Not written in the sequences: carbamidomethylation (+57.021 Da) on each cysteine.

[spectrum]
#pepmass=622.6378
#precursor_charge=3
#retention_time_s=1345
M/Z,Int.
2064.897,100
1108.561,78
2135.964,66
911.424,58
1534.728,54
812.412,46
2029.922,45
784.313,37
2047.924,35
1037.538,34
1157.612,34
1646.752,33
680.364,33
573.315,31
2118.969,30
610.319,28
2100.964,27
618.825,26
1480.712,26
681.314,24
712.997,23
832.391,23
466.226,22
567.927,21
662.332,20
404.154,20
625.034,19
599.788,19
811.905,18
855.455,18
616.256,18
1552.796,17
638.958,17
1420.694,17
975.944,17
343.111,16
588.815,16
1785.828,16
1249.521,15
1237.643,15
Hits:
#1 ENADSLQASLRPHADEL [0.90]
Modifications: none; Molecular formula: C77H124N24O30; Precursor mass error: +0.0 ppm; Matched intensity: 22%; Protein match: Apolipoprotein A-IV (APOA4, P06727); Residues: 170-186; Precursor neutral mass: 1864.892 Da
Fragment ions: 1108.561: y10 | 1534.728: y14-NH3 | 1037.538: y9 | 610.319: y11-NH3++ | 618.825: y11++ | 681.314: y6 | 811.905: y15++

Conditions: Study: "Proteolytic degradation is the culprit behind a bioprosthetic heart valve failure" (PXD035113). The sample was prepared from Homo sapiens. The study asks which factors drive structural valve deterioration of bioprosthetic heart valves fixed with ethylene glycol diglycidyl ether (EGDE) instead of glutaraldehyde. Proteomes of EGDE-treated bioprosthetic valves explanted because of structural valve deterioration were compared with native aortic valves excised for calcific aortic valve disease. Proteolytic enzyme: trypsin. Spectra from maXis.